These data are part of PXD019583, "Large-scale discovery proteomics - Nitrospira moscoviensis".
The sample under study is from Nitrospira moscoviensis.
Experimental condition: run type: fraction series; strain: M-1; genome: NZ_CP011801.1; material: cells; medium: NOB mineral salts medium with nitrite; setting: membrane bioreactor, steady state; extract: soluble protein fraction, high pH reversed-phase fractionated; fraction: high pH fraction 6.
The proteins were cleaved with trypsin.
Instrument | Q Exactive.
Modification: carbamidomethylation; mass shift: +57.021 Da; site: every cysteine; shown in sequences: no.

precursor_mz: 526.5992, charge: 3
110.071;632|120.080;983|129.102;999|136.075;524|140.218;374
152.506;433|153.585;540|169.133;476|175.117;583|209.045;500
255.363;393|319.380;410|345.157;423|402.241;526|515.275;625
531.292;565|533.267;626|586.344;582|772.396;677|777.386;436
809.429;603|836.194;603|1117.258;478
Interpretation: RLMNVQGM(+15.99)TEGGLR
Confidence in the match: strong
Modified residues: oxidation on M8
Precursor mass error: -3.6 ppm
Intensity explained: 23%
Backbone bonds with an ion: 4 of 13
Protein's organism: Nitrospira moscoviensis
Precursor neutral mass: 1576.776 Da
Stretches of unproven order: R1-N4, V5-T9, G11-L13
Peak annotations:
ion	m/z
y8-CH4SO	772.40
b4	515.28
y1	175.12
y5	531.29
y4	402.24